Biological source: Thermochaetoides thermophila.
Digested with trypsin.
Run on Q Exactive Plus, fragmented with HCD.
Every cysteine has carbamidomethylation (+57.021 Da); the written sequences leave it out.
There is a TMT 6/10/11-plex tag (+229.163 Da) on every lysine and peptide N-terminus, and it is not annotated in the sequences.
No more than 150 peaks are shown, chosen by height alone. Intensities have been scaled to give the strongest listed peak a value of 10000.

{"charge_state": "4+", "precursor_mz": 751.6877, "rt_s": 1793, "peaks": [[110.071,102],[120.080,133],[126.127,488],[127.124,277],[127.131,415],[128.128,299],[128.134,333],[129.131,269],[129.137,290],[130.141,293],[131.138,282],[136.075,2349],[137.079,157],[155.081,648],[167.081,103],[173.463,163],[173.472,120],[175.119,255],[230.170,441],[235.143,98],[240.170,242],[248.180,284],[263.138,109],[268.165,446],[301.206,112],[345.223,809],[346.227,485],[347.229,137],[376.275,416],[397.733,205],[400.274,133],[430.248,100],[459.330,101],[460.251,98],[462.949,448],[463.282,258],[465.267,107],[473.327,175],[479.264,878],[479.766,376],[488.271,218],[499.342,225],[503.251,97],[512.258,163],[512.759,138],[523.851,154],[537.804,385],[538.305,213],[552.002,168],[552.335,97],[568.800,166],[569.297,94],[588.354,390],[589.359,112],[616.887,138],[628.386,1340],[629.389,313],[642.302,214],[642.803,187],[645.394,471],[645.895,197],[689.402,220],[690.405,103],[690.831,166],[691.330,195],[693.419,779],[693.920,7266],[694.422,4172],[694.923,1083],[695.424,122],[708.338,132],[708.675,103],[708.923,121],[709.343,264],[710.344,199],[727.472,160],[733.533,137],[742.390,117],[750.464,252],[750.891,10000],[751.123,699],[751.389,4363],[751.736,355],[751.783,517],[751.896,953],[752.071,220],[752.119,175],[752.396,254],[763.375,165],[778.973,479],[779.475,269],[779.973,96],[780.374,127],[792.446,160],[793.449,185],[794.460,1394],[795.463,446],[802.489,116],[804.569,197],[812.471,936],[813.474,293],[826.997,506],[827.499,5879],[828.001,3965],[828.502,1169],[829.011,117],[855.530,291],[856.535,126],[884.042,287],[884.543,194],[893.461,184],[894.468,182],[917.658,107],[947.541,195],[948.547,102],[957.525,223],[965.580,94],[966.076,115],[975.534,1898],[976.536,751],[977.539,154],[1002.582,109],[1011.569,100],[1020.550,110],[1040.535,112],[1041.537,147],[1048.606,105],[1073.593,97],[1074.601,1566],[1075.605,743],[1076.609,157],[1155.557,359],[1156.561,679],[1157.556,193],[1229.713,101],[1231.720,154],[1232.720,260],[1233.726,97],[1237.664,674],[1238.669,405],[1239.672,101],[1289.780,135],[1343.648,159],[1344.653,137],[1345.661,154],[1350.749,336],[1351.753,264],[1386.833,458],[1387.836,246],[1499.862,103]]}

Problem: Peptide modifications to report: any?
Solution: No modifications to list.

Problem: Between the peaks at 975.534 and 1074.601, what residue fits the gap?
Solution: Observed difference: 99.067. Matching residue: valine (V). Residue mass: 99.068.

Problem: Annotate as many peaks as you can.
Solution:
376.275,y1 +K
733.533,y2 +K
804.569,y3 +A
917.658,y4 +I
459.330,y4(2+)
523.851,y5(2+) +E
616.887,y7(2+) +GE
1289.780,y8 +G
645.394,y8(2+)
1386.833,y9 +P
693.920,y9(2+)
462.949,y9(3+)
778.973,y11(2+) +GI
827.499,y12(2+) +P
552.002,y12(3+)
884.042,y13(2+) +L
965.580,y14(2+) +Y
400.274,b2 +GL
499.342,b3 +V
628.386,b4 +E
812.471,b6 +PS
975.534,b7 +Y
1074.601,b8 +V
1237.664,b9 +Y
1350.749,b10 +L
794.460,b6-H2O
957.525,b7-H2O
947.541,a7
155.081,int(PG)
235.143,int(YV-CO)
263.138,int(YV)
268.165,int(LPG)
479.264,int(PGIPGG)
136.075,Y immonium
230.170,whole tag
126.127,tag reporter
127.124,tag reporter
127.131,tag reporter
128.128,tag reporter
128.134,tag reporter
129.131,tag reporter
129.137,tag reporter
130.141,tag reporter
131.138,tag reporter
137.079,Y immonium+i
463.282,y9(3+)+i
552.335,y12(3+)+i
629.389,b4+i
645.895,y8(2+)+i
694.422,y9(2+)+i
694.923,y9(2+)+2i
695.424,y9(2+)+3i
779.475,y11(2+)+i
779.973,y11(2+)+2i
795.463,b6-H2O+i
813.474,b6+i
828.001,y12(2+)+i
828.502,y12(2+)+2i
829.011,y12(2+)+3i
884.543,y13(2+)+i
948.547,a7+i
966.076,y14(2+)+i
976.536,b7+i
977.539,b7+2i
1075.605,b8+i
1076.609,b8+2i
1238.669,b9+i
1239.672,b9+2i
1351.753,b10+i
1387.836,y9+i

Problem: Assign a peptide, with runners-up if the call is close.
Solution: GLVEPSYVYLPGIPGGEEIAKK
Estimated confidence: confident, 99%

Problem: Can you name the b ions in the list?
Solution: b2, b3, b4, b6, b7, b8, b9 and b10.

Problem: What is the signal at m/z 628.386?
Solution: It is b4 at m/z 628.386: the first 4 residues (GLVE), charge 1+.